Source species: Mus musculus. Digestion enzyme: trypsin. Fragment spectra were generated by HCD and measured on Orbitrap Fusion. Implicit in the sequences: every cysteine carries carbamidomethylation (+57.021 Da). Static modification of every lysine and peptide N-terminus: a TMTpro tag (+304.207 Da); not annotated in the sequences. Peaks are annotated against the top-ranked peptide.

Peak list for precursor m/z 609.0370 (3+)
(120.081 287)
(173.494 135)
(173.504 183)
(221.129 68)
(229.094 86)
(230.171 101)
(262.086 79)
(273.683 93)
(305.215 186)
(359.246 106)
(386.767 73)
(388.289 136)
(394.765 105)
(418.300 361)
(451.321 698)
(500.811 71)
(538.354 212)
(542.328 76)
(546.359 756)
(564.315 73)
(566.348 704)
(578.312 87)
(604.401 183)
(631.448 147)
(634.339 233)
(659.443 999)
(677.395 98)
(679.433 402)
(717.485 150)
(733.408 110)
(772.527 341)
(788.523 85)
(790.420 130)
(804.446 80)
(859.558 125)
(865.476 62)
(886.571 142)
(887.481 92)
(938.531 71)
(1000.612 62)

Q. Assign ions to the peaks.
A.
- y1, 451.321
- y2, 538.354
- b3, 604.401
- b4, 717.485
- b5, 788.523
- b6, 859.558
- cleaved tag, 305.215

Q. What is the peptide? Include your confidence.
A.
1. VSILAAIDEASK	high
Probably mixed in: IQLINNM[+15.9949]LDK (3+, m/z 609.36): b2 546.359, y2 566.348, b3 659.443, y3 679.433, b4 772.527, b5 886.571, b6 1000.612